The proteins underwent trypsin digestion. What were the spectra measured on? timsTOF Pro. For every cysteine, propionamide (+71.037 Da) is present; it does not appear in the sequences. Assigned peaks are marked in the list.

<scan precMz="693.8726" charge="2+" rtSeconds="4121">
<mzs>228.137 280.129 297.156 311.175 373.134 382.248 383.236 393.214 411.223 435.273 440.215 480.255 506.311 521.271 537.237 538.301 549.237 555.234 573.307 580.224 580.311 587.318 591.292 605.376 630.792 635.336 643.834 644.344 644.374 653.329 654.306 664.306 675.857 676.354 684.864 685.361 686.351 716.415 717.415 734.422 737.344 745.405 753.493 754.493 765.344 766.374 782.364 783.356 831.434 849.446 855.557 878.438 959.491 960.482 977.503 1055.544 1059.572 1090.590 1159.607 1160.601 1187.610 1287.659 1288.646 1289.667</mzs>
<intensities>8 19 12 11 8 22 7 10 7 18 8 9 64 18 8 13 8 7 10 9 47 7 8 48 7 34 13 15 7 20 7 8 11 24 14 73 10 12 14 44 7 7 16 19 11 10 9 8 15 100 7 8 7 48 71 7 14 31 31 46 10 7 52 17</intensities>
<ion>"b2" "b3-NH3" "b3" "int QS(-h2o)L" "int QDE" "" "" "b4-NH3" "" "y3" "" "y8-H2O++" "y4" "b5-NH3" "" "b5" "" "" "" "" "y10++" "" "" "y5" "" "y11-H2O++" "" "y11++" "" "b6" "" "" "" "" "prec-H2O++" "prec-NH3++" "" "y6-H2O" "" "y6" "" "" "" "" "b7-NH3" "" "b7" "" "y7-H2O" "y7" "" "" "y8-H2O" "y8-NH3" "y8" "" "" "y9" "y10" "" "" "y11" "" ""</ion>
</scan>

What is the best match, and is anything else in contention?
VQS(-h2o)LQDEVAFLR
Match confidence: fairly confident

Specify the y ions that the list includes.
y3, y4, y5, y6, y7, y8, y9, y10 and y11.

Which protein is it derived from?
Neurofilament medium polypeptide (NEFM, P07197), residues 224 to 235.